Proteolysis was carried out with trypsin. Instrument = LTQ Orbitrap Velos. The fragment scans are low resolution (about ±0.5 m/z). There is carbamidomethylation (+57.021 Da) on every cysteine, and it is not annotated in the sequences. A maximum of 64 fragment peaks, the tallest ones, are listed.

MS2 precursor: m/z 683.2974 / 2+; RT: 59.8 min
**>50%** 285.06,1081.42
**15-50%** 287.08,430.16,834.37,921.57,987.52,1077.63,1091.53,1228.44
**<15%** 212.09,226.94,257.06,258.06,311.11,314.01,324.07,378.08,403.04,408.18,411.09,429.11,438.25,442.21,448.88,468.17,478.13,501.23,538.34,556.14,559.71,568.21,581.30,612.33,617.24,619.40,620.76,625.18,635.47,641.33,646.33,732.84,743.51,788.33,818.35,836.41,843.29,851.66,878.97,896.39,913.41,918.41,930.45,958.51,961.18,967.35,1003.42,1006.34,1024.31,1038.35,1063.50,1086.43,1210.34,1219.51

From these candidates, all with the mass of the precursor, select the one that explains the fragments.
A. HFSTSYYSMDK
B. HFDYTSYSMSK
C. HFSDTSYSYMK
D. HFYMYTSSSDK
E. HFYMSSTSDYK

Candidate D. How many b and y ions does each candidate match? 4 for A, 5 for B, 5 for C, 7 for D and 5 for E.

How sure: confident
Fragment assignments:
a2 257.06
b2 285.06
b3-H2O 430.16
b6 843.29
y8 918.41
b7 930.45
y9 1081.42
b9-H2O 1086.43
b10 1219.51
y10 1228.44